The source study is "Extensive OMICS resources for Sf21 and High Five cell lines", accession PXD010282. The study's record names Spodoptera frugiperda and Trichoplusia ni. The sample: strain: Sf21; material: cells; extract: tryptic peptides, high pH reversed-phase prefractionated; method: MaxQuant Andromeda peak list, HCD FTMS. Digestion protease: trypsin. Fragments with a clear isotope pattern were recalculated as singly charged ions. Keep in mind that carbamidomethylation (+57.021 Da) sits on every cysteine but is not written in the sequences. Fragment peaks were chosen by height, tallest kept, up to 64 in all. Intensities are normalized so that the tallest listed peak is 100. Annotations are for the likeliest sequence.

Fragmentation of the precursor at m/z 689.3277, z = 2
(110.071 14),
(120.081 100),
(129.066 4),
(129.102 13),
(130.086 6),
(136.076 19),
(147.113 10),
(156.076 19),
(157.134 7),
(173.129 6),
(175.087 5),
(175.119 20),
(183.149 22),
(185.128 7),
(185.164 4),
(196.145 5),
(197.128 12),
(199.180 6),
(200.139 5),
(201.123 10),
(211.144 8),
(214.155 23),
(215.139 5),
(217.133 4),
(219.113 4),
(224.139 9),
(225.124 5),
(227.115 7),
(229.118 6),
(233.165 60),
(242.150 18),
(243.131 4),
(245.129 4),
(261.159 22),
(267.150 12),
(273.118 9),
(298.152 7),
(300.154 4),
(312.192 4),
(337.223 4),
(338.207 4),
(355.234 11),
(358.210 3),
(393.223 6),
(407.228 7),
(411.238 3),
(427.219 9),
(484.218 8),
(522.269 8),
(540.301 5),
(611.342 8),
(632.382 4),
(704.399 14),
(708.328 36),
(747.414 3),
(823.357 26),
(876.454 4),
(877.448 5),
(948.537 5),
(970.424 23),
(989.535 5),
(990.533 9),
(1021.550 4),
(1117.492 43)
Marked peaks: y1 +R 175.119, y3 +AF 393.223, y4 +E 522.269, y6 +GE 708.328, y7 +D 823.357, y8 +F 970.424, y9 +F 1117.492, b2 +FI 261.159, a2 233.165, int(AF) 219.113, Imm-F 120.081
Peptide: FIFFDGEEAFR, high, 99%
PTMs: none; Theoretical neutral mass: 1376.6401 Da; Matched intensity: 46%; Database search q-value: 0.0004